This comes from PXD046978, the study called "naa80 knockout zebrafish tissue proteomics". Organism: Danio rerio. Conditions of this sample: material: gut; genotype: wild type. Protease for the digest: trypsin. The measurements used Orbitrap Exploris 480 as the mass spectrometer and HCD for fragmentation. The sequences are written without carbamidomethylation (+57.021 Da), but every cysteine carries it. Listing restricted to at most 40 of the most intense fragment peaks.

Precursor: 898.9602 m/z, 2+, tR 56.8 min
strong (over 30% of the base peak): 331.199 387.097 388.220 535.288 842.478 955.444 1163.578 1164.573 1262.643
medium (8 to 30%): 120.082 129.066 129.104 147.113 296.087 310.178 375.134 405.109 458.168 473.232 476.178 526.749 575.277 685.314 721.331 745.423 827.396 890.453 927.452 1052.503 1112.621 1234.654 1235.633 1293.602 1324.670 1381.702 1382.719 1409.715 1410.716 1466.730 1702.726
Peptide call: GQMRPDAAQPPIFGPSK - near certain, 99%
Modified residues: none
Molecular formula: C79H125N23O23S
Monoisotopic mass: 1795.9039 Da
Mass error: +1.1 ppm
Explained intensity: 67%
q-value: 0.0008
Protein match: Fumarylacetoacetase isoform X1 (fah, A0AC58FY41)
Location: 179-195
Observed mass: 1795.906 Da
Order not shown by the fragments: G1-R4, P5-D6, P15-S16
What each peak is:
147.113 → y1
331.199 → y3
388.220 → y4
535.288 → y5
745.423 → y7
842.478 → y8
1112.621 → y11
1324.670 → y13
473.232 → b4
685.314 → b6
827.396 → b8
955.444 → b9
1052.503 → b10
526.749 → b10^2+
575.277 → b11^2+
1262.643 → b12
1409.715 → b13
1466.730 → b14
129.104 → y1-H2O
927.452 → a9
1381.702 → a13
890.453 → precursor-NH3^2+
120.082 → immonium F
1410.716 → b13 M+1